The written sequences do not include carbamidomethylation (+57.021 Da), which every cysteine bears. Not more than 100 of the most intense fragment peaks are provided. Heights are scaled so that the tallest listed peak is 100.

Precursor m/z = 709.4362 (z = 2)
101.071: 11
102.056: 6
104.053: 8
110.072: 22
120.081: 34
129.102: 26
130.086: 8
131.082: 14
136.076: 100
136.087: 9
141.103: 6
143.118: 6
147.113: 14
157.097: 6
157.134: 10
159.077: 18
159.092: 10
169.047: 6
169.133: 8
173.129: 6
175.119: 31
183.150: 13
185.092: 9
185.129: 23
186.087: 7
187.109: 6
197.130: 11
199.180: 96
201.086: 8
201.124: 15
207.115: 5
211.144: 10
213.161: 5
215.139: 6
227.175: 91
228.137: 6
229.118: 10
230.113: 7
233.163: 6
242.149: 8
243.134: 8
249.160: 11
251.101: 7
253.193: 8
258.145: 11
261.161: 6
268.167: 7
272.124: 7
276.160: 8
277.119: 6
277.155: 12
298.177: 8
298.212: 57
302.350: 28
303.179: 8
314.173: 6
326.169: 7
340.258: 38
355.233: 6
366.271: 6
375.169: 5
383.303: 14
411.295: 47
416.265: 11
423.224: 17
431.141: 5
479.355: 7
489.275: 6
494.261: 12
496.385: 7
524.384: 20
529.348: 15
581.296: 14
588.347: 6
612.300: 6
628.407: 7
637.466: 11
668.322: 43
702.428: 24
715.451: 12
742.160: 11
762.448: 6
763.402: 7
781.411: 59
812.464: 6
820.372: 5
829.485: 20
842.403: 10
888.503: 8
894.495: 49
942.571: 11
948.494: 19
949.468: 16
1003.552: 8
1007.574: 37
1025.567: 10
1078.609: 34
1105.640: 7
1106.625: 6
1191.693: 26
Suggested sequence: LLLALILSSAFEK
Estimated probability: 99%
Lower-ranked matches: none close
PTMs: none
Chemical formula: C68H116N14O18
Explained intensity: 55%
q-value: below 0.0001
Stretches of unproven order: none
Assigned peaks: 147.113 y_1; 276.160 y_2; 423.224 y_3; 494.261 y_4; 581.296 y_5; 668.322 y_6; 781.411 y_7; 894.495 y_8; 1007.574 y_9; 1078.609 y_10; 1191.693 y_11; 227.175 b_2; 340.258 b_3; 411.295 b_4; 524.384 b_5; 637.466 b_6; 129.102 y_1-H2O; 130.086 y_1-NH3; 258.145 y_2-H2O; 763.402 y_7-H2O; 199.180 a_2; 383.303 a_4; 496.385 a_5; 131.082 int(SA-CO); 157.134 int(LA-CO); 159.077 int(SA); 173.129 int(LS-CO); 185.129 int(LA); 201.124 int(LS); 277.119 int(FE); 298.212 int(LLA); 102.056 imm. E; 120.081 imm. F

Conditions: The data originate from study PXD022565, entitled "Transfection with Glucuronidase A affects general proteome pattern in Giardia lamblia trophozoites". Taxonomy: Giardia duodenalis assemblage B. Conditions of this sample: strain: WBC6; material: trophozoites; genotype: wild type (untransfected); medium: modified TYI-S-33. Proteins were subjected to digestion with trypsin. The measurements used Q Exactive HF as the mass spectrometer and HCD for fragmentation.